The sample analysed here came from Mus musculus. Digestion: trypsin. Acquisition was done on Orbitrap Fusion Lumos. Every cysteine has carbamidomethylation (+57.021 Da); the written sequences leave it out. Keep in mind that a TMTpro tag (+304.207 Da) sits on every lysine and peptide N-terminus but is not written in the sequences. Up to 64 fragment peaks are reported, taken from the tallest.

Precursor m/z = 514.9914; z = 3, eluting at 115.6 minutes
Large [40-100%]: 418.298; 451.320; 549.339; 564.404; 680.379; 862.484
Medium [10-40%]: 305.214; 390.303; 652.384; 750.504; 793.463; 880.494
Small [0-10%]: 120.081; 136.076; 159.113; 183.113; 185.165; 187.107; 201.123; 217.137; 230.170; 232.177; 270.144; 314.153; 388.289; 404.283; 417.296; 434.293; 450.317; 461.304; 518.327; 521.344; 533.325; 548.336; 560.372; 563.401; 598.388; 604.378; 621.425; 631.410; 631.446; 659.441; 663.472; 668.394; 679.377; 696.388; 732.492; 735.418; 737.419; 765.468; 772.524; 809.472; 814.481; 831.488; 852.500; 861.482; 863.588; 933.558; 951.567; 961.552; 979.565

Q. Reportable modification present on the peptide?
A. No.

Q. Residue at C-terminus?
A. Lysine [K].

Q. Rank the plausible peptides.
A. IMMLSVLK
Conf.: 99%

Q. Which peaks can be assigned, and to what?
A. y1 at 451.320; b2 at 549.339; b3 at 680.379; y2 at 564.404; b5-H2O at 862.484; b1 at 418.298; b5 at 880.494; b4 at 793.463; y4 at 750.504; a1 at 390.303; intact tag at 305.214; a3 at 652.384; SV-CO internal at 159.113; y3 at 663.472; b6-H2O at 961.552; LS-H2O internal at 183.113; a2 at 521.344; a4 at 765.468; a5 at 852.500; SV internal at 187.107; LS internal at 201.123; b6 at 979.565; y1-NH3 at 434.293; y5 at 863.588; a6 at 951.567; y4-H2O at 732.492

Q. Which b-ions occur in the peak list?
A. b1, b2, b3, b4, b5 and b6.

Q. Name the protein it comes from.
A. UDP-glucose:glycoprotein glucosyltransferase 1 (Uggt1, Q6P5E4), residues 1273 to 1280.

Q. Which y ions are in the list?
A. y1, y2, y3, y4 and y5.

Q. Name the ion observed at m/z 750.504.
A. The m/z 750.504 peak is y4, meaning the last 4 residues (SVLK), charge 1+.